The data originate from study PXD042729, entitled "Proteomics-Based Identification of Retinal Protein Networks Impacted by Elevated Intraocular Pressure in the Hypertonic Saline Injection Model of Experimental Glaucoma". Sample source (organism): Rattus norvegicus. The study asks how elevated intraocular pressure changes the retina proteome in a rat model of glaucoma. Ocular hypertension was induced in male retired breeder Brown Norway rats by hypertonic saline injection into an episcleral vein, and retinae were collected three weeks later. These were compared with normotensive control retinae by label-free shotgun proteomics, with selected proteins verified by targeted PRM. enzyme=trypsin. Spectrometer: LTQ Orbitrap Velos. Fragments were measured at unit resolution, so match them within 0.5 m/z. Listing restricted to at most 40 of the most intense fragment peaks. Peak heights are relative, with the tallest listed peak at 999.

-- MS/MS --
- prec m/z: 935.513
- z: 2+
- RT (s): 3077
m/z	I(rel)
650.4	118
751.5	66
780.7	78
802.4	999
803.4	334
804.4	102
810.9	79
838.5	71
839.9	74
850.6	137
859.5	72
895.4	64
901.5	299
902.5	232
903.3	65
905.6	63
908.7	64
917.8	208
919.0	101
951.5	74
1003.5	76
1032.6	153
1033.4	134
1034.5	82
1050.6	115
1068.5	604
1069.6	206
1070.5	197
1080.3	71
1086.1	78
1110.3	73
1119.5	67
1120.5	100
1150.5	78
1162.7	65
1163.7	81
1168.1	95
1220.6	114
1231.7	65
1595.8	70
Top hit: GLPVALVTSMVPSDLSGAR
Reliability: 90%
Mods: none | Monoisotopic mass: 1869.0030 Da | Share of listed intensity explained: 58% | Cleavages seen: 6 of 18 | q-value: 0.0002
Peaks accounted for: 650.4: b7, 751.5: b8, 802.4: y8, 803.4: y8+i, 838.5: b9, 850.6: y17^2, 901.5: y9, 951.5: b10-18, 1032.6: y10, 1050.6: b11-18, 1068.5: b11, 1069.6: b11+i, 1119.5: y11, 1220.6: y12